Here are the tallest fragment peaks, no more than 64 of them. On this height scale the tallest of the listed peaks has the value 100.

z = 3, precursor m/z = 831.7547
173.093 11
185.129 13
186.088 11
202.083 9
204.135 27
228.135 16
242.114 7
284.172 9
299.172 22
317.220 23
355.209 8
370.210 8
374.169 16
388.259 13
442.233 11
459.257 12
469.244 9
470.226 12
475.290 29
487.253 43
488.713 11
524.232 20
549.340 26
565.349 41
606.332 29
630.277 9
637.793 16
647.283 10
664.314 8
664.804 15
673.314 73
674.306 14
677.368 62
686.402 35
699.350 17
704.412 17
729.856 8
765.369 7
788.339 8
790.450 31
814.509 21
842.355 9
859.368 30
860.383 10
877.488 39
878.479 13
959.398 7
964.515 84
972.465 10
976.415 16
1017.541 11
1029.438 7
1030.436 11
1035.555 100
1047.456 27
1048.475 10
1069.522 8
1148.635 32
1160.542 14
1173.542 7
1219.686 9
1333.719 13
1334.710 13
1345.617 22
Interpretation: ATSNIC(cam)SNQALNALASSIAMSALGK 0.99
Formula: C102H177N31O37S2
Monoisotopic mass: 2492.2363 Da
Error: +2.4 ppm
Matched intensity: 62%
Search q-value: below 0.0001
Protein: Probable glycine dehydrogenase (decarboxylating) subunit 1 (gcvPA, P64217)
Residues: 325-349
Residues whose order the peaks leave open: A1-T2, S3-N4, S7-Q9, G24-K25
Peak assignments:
173.093 11 b2
185.129 13 internal AL
186.088 11 internal NA
202.083 9 internal SN
204.135 27 y2
228.135 16 internal NI
242.114 7 b3-H2O
284.172 9 ?
299.172 22 internal ALN
317.220 23 y3
355.209 8 ?
370.210 8 internal ALNA
374.169 16 b4
388.259 13 y4
442.233 11 ?
459.257 12 a5
469.244 9 b5-H2O
470.226 12 b5-NH3
475.290 29 y5
487.253 43 b5
488.713 11 ?
524.232 20 ?
549.340 26 ?
565.349 41 ?
606.332 29 y6
630.277 9 ?
637.793 16 ?
647.283 10 b6
664.314 8 ?
664.804 15 ?
673.314 73 ?
674.306 14 ?
677.368 62 y7
686.402 35 ?
699.350 17 ?
704.412 17 ?
729.856 8 ?
765.369 7 ?
788.339 8 ?
790.450 31 y8
814.509 21 ?
842.355 9 ?
859.368 30 ?
860.383 10 ?
877.488 39 y9
878.479 13 ?
959.398 7 b9-NH3
964.515 84 y10
972.465 10 ?
976.415 16 b9
1017.541 11 y11-H2O
1029.438 7 b10-H2O
1030.436 11 b10-NH3
1035.555 100 y11
1047.456 27 b10
1048.475 10 ?
1069.522 8 ?
1148.635 32 y12
1160.542 14 b11
1173.542 7 ?
1219.686 9 y13
1333.719 13 y14
1334.710 13 ?
1345.617 22 b13

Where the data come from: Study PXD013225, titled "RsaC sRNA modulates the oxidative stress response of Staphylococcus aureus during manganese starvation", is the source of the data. The specimen is from Staphylococcus aureus. Protease: trypsin.